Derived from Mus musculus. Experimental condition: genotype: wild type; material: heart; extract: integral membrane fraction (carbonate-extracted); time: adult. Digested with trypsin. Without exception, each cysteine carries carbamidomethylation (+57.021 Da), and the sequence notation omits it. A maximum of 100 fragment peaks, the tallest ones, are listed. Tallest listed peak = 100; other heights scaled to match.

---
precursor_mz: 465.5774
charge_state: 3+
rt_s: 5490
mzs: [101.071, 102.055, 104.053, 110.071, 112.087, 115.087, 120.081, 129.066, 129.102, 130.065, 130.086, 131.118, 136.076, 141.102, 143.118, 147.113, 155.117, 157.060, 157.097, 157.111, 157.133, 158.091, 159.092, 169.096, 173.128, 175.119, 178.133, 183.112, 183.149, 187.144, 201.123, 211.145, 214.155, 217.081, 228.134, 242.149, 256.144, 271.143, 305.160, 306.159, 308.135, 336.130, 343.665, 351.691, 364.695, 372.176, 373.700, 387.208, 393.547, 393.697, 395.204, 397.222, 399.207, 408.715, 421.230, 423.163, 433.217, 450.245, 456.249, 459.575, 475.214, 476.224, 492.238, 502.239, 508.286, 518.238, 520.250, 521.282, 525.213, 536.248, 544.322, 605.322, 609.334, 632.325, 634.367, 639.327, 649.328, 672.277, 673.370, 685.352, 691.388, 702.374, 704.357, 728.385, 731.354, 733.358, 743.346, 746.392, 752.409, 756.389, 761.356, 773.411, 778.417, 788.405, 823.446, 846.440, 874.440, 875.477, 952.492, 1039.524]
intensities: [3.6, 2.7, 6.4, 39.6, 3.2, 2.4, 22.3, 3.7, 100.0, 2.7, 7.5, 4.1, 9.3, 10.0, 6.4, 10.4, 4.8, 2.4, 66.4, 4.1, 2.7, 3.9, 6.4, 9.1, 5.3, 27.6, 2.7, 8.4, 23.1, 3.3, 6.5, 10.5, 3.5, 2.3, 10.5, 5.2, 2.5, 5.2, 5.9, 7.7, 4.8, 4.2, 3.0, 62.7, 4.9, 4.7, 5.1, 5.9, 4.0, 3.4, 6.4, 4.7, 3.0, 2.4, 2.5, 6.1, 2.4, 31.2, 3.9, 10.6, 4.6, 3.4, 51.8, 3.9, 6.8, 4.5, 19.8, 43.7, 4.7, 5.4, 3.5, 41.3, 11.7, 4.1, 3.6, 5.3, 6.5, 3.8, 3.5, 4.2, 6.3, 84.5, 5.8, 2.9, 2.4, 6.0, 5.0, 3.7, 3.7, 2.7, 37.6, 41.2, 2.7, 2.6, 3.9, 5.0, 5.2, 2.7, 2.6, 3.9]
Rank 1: RDFTPSGIAGAFR
Confidence: confident
Calculated monoisotopic mass: 1393.7102 Da; Error: +0.1 ppm; Explained intensity: 24%; From protein: ATP synthase F(0) complex subunit f, mitochondrial (Atp5mf, P56135); Location: 27-39; Protein's organism: Mus musculus; Measured neutral mass: 1393.710 Da; Specificity: one end was not made by the enzyme; Order taken from the database: R1-T4, G10-F12
What each peak is: 112.087 immonium R-NH3, 120.081 immonium F, 158.091 y_1-NH3, 175.119 y_1, 242.149 internal GIA, 305.160 y_2-NH3, 343.665 b_6-H2O^2, 372.176 b_7-H2O^2, 433.217 y_4-NH3, 450.245 y_4, 459.575 p-H2O^3, 502.239 b_4-H2O, 520.250 b_4, 521.282 y_5, 634.367 y_6, 691.388 y_7, 733.358 a_7, 743.346 b_7-H2O, 761.356 b_7, 778.417 y_8, 846.440 a_8, 874.440 b_8, 875.477 y_9